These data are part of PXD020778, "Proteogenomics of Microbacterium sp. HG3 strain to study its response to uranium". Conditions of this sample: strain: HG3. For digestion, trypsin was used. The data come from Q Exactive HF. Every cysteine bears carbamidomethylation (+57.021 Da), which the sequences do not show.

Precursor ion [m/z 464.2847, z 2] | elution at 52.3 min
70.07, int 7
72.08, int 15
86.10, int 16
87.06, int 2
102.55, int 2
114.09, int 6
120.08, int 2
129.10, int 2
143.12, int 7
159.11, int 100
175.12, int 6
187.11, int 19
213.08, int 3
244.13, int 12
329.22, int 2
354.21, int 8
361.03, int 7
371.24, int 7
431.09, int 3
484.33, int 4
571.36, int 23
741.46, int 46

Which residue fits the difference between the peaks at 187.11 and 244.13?
That is a gap of 57.02, so it matches glycine (G) (residue mass 57.02).

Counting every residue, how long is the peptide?
9 residues long.

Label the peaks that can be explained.
159.11 = a2 | 741.46 = y7 | 571.36 = y5 | 187.11 = b2 | 86.10 = Imm-L/I | 72.08 = Imm-V | 244.13 = b3 | 354.21 = y3-NH3 | 371.24 = y3 | 70.07 = Imm-P | 175.12 = y1 | 484.33 = y4

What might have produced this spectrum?
SVGLSLPVR, firm, 99%

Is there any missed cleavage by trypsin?
Zero missed sites.

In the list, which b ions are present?
b2 and b3.

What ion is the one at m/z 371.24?
What appears at m/z 371.24 is y3, namely the last 3 residues (PVR), charge 1+.

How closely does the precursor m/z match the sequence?
Against the calculated m/z of 464.2847, the error is -0.1 ppm.